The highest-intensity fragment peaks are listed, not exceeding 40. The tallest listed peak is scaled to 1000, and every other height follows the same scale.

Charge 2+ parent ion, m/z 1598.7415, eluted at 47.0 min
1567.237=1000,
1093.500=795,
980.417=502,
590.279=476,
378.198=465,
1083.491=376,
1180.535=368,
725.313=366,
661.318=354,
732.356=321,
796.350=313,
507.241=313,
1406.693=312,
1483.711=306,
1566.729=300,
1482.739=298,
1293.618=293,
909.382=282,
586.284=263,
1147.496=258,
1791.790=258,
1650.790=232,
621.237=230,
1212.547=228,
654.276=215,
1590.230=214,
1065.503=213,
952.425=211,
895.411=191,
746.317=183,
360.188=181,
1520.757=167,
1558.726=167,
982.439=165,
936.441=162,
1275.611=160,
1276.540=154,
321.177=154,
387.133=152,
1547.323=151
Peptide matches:
- KGSSPEC(+57.02)YAISLLNEGTIETSYAAM(+15.99)EGSSK	99%
Mods: carbamidomethylation on C7 and oxidation on M25
Mass error: +3.0 ppm
Explained intensity: 74%
Bond coverage: 18 of 29
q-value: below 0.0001
Order taken from the database: K1-S4, P5-E6, E15-I18, T20-Y22, S28-K30
Identified fragments: y3 (321.177); b4 (360.188); y4 (378.198); PEC(+57.02) internal (387.133); y5 (507.241); b6 (586.284); y6-CH4SO (590.279); PEC(+57.02)YA internal (621.237); y6 (654.276); y7-CH4SO (661.318); y7 (725.313); y8-CH4SO (732.356); b7 (746.317); y8 (796.350); y9-CH4SO (895.411); b8 (909.382); a9 (952.425); b9 (980.417); a10 (1065.503); y11-CH4SO (1083.491); b10 (1093.500); y11 (1147.496); b11 (1180.535); y12-CH4SO (1212.547); b12-H2O (1275.611); y12 (1276.540); b12 (1293.618); b13 (1406.693); b14 (1520.757); p-NH3 2+ (1590.230)

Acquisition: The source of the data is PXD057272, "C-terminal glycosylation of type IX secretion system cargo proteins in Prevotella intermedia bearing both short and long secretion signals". Sample: Prevotella intermedia ATCC 25611 = DSM 20706. Recorded for this sample: strain: ATCC 25611; medium: brain-heart infusion and tryptic soy broth with hemin, vitamin K and cysteine; time: 24 h growth. The proteins underwent trypsin digestion. The mass spectrometer was Orbitrap Fusion Lumos.